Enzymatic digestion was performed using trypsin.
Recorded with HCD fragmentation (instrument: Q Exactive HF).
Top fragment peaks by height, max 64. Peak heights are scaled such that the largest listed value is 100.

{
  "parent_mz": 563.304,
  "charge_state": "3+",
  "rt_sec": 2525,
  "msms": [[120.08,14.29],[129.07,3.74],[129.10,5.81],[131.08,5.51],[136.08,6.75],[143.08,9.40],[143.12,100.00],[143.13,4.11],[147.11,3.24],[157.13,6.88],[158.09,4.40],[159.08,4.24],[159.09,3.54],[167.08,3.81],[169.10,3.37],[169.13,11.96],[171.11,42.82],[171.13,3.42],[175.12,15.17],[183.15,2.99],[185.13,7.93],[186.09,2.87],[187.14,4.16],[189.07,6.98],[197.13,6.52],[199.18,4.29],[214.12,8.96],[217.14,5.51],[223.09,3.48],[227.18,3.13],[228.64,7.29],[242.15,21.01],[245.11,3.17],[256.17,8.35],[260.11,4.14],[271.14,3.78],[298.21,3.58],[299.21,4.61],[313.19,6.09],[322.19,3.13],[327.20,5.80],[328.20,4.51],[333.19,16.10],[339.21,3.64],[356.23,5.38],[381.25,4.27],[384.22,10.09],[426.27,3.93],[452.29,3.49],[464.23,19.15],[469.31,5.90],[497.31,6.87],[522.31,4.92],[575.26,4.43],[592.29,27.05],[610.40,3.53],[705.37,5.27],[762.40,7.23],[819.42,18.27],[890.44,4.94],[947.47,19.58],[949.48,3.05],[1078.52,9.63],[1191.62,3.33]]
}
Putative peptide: GLAAALLMGAGGIQMGTR (confidence 0.99)
Mods: none; Formula: C71H126N22O21S2; Theoretical neutral mass: 1686.8909 Da; Precursor neutral mass: 1686.890 Da; Residues whose order the peaks leave open: G1-L2, G16-T17
Ions assigned: 129.07 (int. GA); 131.08 (int. GT-28); 143.08 (int. AA); 143.12 (a2); 157.13 (int. LA-28); 158.09 (y1-17); 159.08 (int. GT); 171.11 (b2); 175.12 (y1); 185.13 (int. LA); 186.09 (int. GAG); 189.07 (int. MG); 199.18 (int. LL-28); 214.12 (int. AAA); 227.18 (int. LL); 242.15 (b3); 256.17 (int. LAA); 260.11 (int. QM); 298.21 (int. ALL); 313.19 (b4); 327.20 (int. LAAA); 333.19 (y3); 356.23 (a5); 384.22 (b5); 464.23 (y4); 469.31 (a6); 497.31 (b6); 575.26 (y5-17); 592.29 (y5); 610.40 (b7); 705.37 (y6); 762.40 (y7); 819.42 (y8); 890.44 (y9); 947.47 (y10); 1078.52 (y11)